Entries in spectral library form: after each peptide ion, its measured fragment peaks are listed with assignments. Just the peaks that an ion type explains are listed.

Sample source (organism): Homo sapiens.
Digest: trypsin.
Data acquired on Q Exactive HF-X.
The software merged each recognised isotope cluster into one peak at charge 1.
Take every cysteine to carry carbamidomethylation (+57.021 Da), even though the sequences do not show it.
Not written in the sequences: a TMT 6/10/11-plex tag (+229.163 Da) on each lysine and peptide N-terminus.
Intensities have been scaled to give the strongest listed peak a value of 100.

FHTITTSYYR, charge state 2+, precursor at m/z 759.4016
110.0712 / 18 = imm. H; 112.0868 / 3 = imm. R-NH3; 136.0758 / 11 = imm. Y;
158.0925 / 6 = y1-NH3; 175.1190 / 35 = y1; 230.1702 / 83 = whole tag;
321.1555 / 12 = y2-NH3; 349.2436 / 14 = a1; 377.2388 / 19 = b1;
465.7660 / 3 = b6++; 486.3030 / 6 = a2; 500.2779 / 5 = b7-H2O++;
514.2989 / 11 = b2; 588.2775 / 3 = y4; 615.3423 / 8 = b3;
689.3258 / 6 = y5; 728.4305 / 7 = b4; 790.3723 / 5 = y6;
903.4564 / 7 = y7; 999.5414 / 5 = b7-H2O; 1004.5008 / 16 = y8;
1141.5643 / 20 = y9; 1517.7986 / 100 = precursor
Chance of being right: 0.99